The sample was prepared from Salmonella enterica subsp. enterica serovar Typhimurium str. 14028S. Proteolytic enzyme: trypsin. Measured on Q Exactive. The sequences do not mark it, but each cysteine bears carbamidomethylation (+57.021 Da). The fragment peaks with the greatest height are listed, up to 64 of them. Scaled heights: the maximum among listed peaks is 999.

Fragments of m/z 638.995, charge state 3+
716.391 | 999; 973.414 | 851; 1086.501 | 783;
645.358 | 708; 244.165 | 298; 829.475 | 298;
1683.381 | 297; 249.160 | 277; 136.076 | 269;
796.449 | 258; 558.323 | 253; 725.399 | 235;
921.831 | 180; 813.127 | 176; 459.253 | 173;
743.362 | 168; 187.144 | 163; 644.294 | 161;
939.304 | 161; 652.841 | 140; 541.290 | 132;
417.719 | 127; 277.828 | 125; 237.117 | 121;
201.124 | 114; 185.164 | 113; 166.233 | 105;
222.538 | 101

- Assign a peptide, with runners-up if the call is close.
  KEEDAAVDDLLASVSQPK [99%]

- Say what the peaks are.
    716.39 y7
  973.41 b9
  1086.50 b10
  645.36 y6
  244.17 y2
  829.48 y8
  558.32 y5
  459.25 y4
  743.36 b7
  644.29 b6
  541.29 y5-NH3

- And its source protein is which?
  Fatty acid oxidation complex subunit alpha (fadB, Q9L6L5, Salmonella typhimurium), residues 602 to 619; number of other genes with the same peptide: 4.